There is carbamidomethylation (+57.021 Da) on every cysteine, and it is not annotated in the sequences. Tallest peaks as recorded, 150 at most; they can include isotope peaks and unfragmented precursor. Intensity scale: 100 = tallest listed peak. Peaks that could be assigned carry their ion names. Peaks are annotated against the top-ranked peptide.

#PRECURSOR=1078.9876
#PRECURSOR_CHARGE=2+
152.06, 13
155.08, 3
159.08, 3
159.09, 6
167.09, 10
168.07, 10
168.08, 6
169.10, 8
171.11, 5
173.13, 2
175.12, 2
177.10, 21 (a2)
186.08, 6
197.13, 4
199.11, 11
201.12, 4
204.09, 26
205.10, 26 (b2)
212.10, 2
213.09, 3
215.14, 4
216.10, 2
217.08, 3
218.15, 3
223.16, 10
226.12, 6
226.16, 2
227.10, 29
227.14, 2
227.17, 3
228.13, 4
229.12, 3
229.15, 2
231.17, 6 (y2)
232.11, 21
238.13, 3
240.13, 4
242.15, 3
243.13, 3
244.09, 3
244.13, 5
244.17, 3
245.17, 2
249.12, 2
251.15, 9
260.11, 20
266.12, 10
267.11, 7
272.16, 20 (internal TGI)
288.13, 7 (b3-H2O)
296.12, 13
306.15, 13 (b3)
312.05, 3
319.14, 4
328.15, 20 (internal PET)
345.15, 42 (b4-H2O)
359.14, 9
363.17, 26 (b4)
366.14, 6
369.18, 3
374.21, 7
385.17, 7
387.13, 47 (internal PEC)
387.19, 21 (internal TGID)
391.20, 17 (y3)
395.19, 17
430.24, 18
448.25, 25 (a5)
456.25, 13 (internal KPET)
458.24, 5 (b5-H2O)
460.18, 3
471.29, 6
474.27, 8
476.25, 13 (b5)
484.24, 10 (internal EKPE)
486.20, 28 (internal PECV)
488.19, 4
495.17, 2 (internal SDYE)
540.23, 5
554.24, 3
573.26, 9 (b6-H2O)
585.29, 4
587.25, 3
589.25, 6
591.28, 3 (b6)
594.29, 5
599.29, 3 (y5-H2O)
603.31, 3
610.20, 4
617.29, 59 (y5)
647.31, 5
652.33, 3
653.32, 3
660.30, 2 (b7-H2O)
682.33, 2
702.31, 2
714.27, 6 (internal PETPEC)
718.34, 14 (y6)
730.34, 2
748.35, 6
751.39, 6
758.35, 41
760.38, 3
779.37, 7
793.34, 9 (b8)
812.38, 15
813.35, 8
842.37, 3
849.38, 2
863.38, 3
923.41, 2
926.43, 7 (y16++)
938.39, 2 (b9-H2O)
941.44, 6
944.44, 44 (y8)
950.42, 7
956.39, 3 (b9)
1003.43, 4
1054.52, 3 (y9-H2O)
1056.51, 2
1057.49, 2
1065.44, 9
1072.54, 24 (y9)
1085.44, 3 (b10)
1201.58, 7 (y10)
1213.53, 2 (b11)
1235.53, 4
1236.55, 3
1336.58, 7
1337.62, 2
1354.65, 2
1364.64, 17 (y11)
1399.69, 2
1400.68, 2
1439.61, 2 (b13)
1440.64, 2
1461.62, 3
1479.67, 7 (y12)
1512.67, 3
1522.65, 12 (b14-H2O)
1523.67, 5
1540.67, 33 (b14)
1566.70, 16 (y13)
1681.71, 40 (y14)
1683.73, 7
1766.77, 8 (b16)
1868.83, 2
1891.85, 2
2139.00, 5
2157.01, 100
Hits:
  GFTGIDSDYEKPETPECVL (0.99)
Calculated mass: 2155.9620 Da | Precursor error: -0.6 ppm | Intensity explained: 49% | Backbone bonds with an ion: 14 of 18

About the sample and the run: organism=Mus musculus. The sample: strain: NOD; material: pancreatic islets. Enzyme: trypsin. These spectra were measured on timsTOF. Fragments with a clear isotope pattern were recalculated as singly charged ions.